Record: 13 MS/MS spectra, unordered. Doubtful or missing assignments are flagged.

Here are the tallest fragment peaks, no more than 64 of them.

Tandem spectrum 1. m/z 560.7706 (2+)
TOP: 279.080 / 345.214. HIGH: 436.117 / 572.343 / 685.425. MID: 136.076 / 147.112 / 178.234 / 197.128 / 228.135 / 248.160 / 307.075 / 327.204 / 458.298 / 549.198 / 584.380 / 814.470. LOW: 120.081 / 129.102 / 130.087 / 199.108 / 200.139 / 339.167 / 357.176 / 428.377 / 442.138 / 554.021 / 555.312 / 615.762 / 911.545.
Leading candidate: C(+39.99)YEINIPTK 0.75
Observed mass: 1119.527 Da
Annotated peaks: y1 147.112 | y2 248.160 | y3 345.214 | y4 458.298 | y5 572.343 | y6 685.425 | y7 814.470 | b2 307.075 | b3 436.117 | b4 549.198 | y1-H2O 129.102 | y1-NH3 130.087 | y3-H2O 327.204 | y5-NH3 555.312 | a2 279.080 | internal PT 199.108 | internal IN-CO 200.139 | internal IN 228.135 | internal EIN-H2O 339.167 | internal EIN 357.176 | immonium Y 136.076

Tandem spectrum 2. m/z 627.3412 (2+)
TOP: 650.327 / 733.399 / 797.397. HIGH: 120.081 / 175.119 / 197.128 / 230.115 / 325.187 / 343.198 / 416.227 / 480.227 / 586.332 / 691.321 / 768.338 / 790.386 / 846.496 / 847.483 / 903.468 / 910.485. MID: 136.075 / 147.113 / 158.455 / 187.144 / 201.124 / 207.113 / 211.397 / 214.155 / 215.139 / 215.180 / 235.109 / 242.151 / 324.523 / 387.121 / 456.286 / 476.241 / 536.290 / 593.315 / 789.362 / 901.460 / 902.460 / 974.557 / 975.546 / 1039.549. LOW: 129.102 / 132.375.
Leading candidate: LTQLFGLSAM(+15.99)R via the M+1 peak 0.99
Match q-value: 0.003 | Protein: RING finger and SPRY domain-containing protein 1-like (LOC113493967, A0A7E5VI03) | Location: 120-130 | Observed mass: 1252.668 Da (M+1 peak)
Annotated peaks: y1 175.119 | y4 480.227 | y5 593.315 | y6 650.327 | y7 797.397 | y8 910.485 | b2 215.139 | b3 343.198 | b4 456.286 | y4-CH4SO 416.227 | y7-CH4SO 733.399 | b2-H2O 197.128 | b3-H2O 325.187 | b5-NH3 586.332 | a2 187.144 | internal LS 201.124 | internal QL-CO 214.155 | internal TQ 230.115 | internal QL 242.151 | immonium F 120.081

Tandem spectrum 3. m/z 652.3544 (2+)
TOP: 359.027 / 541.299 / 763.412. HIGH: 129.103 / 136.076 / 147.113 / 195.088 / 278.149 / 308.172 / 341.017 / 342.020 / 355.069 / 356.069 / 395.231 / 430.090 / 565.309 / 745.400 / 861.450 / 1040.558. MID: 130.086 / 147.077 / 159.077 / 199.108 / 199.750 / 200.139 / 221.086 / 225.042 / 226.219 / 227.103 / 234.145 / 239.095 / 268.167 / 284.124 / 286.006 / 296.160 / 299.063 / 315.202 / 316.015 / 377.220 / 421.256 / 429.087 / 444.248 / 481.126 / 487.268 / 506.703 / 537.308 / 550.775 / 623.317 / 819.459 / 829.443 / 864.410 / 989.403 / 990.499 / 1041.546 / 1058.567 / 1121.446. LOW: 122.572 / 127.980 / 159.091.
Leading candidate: GHLLGSPTPPTVGA 0.99
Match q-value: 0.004 | Observed mass: 1302.694 Da | Termini: one end was not made by the enzyme
Annotated peaks: y2 147.077 | y5 444.248 | y6 541.299 | b2 195.088 | b3 308.172 | b4 421.256 | b6 565.309 | b8 763.412 | b11 1058.567 | b8-H2O 745.400 | b11-H2O 1040.558 | internal PTP-H2O 278.149 | internal PTP 296.160 | internal PPTV 395.231

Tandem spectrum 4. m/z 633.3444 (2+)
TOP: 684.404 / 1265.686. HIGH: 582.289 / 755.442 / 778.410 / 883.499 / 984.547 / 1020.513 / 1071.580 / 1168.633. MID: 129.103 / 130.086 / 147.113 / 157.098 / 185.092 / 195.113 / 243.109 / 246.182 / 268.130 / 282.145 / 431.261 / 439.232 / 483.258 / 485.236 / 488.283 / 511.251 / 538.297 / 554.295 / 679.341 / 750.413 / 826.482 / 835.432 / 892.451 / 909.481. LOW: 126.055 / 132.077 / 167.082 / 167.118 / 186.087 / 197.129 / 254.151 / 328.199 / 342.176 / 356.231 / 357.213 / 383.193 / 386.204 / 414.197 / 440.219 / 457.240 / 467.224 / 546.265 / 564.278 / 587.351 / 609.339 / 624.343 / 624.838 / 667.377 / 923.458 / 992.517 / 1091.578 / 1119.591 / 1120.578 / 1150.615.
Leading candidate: PPSTGAAPVGGQVK 0.99
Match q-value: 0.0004 | Observed mass: 1264.674 Da | Termini: one end was not made by the enzyme
Annotated peaks: y1 147.113 | y2 246.182 | y4 431.261 | y5 488.283 | y6 587.351 | y7 684.404 | y8 755.442 | y9 826.482 | y10 883.499 | y11 984.547 | y12 1071.580 | y13 1168.633 | b2 195.113 | b3 282.145 | b4 383.193 | b5 440.219 | b6 511.251 | b7 582.289 | b8 679.341 | b9 778.410 | b10 835.432 | b11 892.451 | b12 1020.513 | y1-H2O 129.103 | y1-NH3 130.086 | y3-H2O 356.231 | y3-NH3 357.213 | y7-NH3 667.377 | y13-H2O 1150.615 | b7-H2O 564.278 | a2 167.118 | a3 254.151 | a6 483.258 | a7 554.295 | a9 750.413 | a12 992.517 | prec-H2O 2+ 624.343 | prec-NH3 2+ 624.838 | prec 1265.686 | internal VG 157.098 | internal PS-H2O 167.082 | internal PS 185.092 | internal GQ 186.087 | internal PV 197.129 | internal GGQ 243.109 | internal VGGQ 342.176 | internal PSTGA 414.197 | internal PVGGQ 439.232 | internal PSTGAA 485.236 | internal PVGGQV 538.297

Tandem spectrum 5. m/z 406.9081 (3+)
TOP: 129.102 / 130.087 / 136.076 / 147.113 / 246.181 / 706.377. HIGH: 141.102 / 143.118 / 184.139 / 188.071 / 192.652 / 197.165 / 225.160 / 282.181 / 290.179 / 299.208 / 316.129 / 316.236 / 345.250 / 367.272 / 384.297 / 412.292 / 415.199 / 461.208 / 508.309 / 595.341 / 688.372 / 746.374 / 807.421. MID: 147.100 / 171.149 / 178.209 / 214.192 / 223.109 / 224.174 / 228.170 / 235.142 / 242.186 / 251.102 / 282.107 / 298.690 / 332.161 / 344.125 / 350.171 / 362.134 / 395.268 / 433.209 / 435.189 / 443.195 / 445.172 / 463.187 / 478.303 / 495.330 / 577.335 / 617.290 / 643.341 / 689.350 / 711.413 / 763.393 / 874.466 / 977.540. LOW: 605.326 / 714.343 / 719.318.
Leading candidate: KLGITE(-18.01)SYVVK 0.70 / KLGIT(-18.01)ESYVVK 0.10 / KLGITES(-18.01)YVVK 0.10
Observed mass: 1217.702 Da
Annotated peaks, assuming the first: y1 147.113 | y2 246.181 | y3 345.250 | y4 508.309 | y5 595.341 | y6 706.377 | y7 807.421 | y9 977.540 | b2 242.186 | b3 299.208 | b4 412.292 | b8 874.466 | y1-H2O 129.102 | y1-NH3 130.087 | y2-H2O 228.170 | y5-H2O 577.335 | y6-H2O 688.372 | y6-NH3 689.350 | b2-H2O 224.174 | b2-NH3 225.160 | b3-NH3 282.181 | b3-H2O 2+ 141.102 | b4-NH3 395.268 | b5-H2O 495.330 | a2 214.192 | a4 384.297 | internal SY-CO 223.109 | internal SY 251.102 | internal SYV-H2O 332.161 | internal E(-18.01)SY-H2O 344.125 | internal SYV 350.171 | internal E(-18.01)SY 362.134 | immonium Y 136.076

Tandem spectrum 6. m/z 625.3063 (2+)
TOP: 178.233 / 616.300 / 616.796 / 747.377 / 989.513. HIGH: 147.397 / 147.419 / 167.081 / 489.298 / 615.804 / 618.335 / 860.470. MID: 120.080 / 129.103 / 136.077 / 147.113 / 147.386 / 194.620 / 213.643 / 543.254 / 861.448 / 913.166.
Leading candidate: QMELEEWRK via the M+1 peak 0.99
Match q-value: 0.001 | Protein: Ribosome biogenesis protein BMS1 homolog (LOC113500257, A0A7E5W8F9) | Location: 1109-1117 | Observed mass: 1248.598 Da (M+1 peak)
Annotated peaks: y1 147.113 | y3 489.298 | y4 618.335 | y5 747.377 | y6 860.470 | y7 989.513 | y1-H2O 129.103 | prec-H2O 2+ 615.804 | prec-NH3 2+ 616.300

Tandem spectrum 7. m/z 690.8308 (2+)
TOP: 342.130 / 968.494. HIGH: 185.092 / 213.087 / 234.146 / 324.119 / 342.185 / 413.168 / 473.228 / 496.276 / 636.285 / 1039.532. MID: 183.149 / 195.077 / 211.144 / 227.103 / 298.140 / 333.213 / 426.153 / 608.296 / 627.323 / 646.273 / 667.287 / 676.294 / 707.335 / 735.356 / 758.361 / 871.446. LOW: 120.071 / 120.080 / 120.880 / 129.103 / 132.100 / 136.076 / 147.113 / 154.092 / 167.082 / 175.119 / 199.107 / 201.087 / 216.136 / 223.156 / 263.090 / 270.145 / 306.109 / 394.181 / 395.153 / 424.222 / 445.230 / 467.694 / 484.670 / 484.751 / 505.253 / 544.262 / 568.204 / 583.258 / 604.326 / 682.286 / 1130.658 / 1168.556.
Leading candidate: DPEAPLMMYVSK 0.99
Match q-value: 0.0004 | Observed mass: 1379.647 Da | Termini: one end was not made by the enzyme
Annotated peaks: y1 147.113 | y2 234.146 | y3 333.213 | y4 496.276 | y5 627.323 | y6 758.361 | y7 871.446 | y8 968.494 | y8 2+ 484.751 | y9 1039.532 | b2 213.087 | b3 342.130 | b4 413.168 | y1-H2O 129.103 | y2-H2O 216.136 | b2-H2O 195.077 | b3-H2O 324.119 | b4-H2O 395.153 | a2 185.092 | internal PL-CO 183.149 | internal PE-CO 199.107 | internal EA 201.087 | internal PL 211.144 | internal PE 227.103 | internal MM 263.090 | internal PEA 298.140 | internal PLM 342.185 | internal MYV 394.181 | internal MMY 426.153 | internal PLMM 473.228 | internal PLMMY 636.285 | internal PLMMYV 735.356 | immonium Y 136.076

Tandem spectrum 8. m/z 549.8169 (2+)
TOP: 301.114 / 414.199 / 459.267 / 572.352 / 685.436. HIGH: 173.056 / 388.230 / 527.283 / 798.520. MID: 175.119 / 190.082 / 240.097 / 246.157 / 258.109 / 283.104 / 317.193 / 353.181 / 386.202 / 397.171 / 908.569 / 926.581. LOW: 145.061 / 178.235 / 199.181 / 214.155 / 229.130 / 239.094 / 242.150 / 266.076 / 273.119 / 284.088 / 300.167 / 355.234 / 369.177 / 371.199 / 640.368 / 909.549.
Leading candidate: (+43.01)-EQLLLAAAAR 0.90
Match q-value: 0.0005 | Protein: T-complex protein 1 subunit eta (LOC113507248, A0A7E5WZQ1) | Location: 431-440 | Observed mass: 1097.619 Da
Annotated peaks: y1 175.119 | y2 246.157 | y3 317.193 | y4 388.230 | y5 459.267 | y6 572.352 | y7 685.436 | y8 798.520 | y9 926.581 | b1 173.056 | b2 301.114 | b3 414.199 | b4 527.283 | b5 640.368 | y2-NH3 229.130 | y3-NH3 300.167 | y9-NH3 909.549 | b2-H2O 283.104 | b2-NH3 284.088 | b3-NH3 397.171 | a1 145.061 | a2 273.119 | a3 386.202 | internal QL-CO 214.155 | internal QL 242.150 | internal QLL 355.234

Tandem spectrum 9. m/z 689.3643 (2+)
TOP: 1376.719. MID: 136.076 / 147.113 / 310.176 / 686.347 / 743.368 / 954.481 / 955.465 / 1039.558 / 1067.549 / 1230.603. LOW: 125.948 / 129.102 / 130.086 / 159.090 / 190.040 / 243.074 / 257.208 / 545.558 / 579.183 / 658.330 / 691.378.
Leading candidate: TIAREDGPGGLYK via the M+1 peak 0.90
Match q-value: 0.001 | Protein: Citrate transport protein (LOC113503099, A0A7E5WJ42) | Location: 178-190 | Observed mass: 1376.714 Da (M+1 peak)
Annotated peaks: y1 147.113 | y2 310.176 | y7 691.378 | b6 686.347 | b7 743.368 | b11 1067.549 | b12 1230.603 | y1-H2O 129.102 | y1-NH3 130.086 | a11 1039.558 | prec 1376.719 | immonium Y 136.076

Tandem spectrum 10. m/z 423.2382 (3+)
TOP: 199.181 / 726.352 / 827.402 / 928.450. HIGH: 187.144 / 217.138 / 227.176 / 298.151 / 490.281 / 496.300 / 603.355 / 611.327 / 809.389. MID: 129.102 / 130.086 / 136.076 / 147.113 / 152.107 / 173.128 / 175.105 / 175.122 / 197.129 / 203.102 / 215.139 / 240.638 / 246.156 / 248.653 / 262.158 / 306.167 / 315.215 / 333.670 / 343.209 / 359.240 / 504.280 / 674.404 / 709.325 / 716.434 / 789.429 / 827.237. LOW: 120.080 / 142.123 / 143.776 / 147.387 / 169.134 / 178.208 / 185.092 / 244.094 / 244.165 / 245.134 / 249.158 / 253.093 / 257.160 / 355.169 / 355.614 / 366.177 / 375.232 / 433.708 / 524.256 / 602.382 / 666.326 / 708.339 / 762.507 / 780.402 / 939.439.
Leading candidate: LLLTTN(+0.98)DHIAR 0.99
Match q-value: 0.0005 | Protein: Enhancer of mRNA-decapping protein 4 isoform X1 (LOC113501101, A0A7E5WB31) | Location: 199-209 | Observed mass: 1266.693 Da
Annotated peaks: y1 175.122 | y2 246.156 | y3 359.240 | y4 496.300 | y4 2+ 248.653 | y5 611.327 | y5 2+ 306.167 | y6 726.352 | y7 827.402 | y8 928.450 | b2 227.176 | y6-H2O 708.339 | y6-NH3 709.325 | y6-NH3 2+ 355.169 | y7-H2O 809.389 | a2 199.181 | internal TT-H2O 185.092 | internal LT-CO 187.144 | internal LT-H2O 197.129 | internal TT 203.102 | internal LT 215.139 | internal DH 253.093 | internal DHI 366.177

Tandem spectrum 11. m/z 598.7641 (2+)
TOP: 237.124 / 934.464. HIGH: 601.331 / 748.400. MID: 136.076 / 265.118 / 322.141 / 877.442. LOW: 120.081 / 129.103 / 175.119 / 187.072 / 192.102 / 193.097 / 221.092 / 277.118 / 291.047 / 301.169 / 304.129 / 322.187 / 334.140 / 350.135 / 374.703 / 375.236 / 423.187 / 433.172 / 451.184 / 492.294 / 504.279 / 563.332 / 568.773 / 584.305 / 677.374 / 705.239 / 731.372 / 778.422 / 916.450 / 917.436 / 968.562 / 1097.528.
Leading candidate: C(+39.99)M(+15.99)QTNAAVFR 0.40
Observed mass: 1195.514 Da
Annotated peaks: y1 175.119 | y2 322.187 | y4 492.294 | y5 563.332 | y6 677.374 | y7 778.422 | b2 291.047 | b6 705.239 | immonium F 120.081

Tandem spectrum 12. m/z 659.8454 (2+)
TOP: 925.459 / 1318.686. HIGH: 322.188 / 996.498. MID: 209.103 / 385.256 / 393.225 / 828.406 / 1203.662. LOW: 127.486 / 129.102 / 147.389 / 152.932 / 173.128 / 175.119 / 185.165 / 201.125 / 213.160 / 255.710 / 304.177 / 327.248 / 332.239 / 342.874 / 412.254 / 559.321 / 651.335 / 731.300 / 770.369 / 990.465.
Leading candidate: ALHAPPAC(+57.02)DLPR via the M+1 peak 0.75
Observed mass: 1317.676 Da (M+1 peak)
Annotated peaks: y1 175.119 | y3 385.256 | y7 828.406 | y8 925.459 | y9 996.498 | b3 322.188 | b4 393.225 | b3-H2O 304.177 | internal HA 209.103

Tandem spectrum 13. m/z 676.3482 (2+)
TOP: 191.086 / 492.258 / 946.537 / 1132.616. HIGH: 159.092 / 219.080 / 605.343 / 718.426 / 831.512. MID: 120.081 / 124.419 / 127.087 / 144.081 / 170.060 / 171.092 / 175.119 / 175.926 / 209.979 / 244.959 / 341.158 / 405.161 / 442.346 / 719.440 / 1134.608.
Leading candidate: M(+15.99)AWDLLLGPYR via the M+1 peak 0.99
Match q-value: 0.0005 | Protein: Alanine--tRNA ligase (LOC113504918, A0A7E5WRG9) | Location: 128-138 | Observed mass: 1350.682 Da (M+1 peak)
Annotated peaks: y1 175.119 | y4 492.258 | y5 605.343 | y6 718.426 | y7 831.512 | y8 946.537 | y9 1132.616 | b2 219.080 | b3 405.161 | a2 191.086 | immonium W 159.092

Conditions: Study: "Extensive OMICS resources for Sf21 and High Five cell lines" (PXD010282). Species in the dataset: Spodoptera frugiperda and Trichoplusia ni. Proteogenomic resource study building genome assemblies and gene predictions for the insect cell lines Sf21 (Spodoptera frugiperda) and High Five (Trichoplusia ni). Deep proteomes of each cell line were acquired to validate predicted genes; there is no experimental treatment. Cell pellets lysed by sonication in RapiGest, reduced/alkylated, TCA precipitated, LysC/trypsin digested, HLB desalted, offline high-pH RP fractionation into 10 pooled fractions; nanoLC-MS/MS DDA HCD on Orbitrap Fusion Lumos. The peptides result from digestion with trypsin. The peak lists were processed by MaxQuant, which moves fragments of known charge to their 1+ m/z.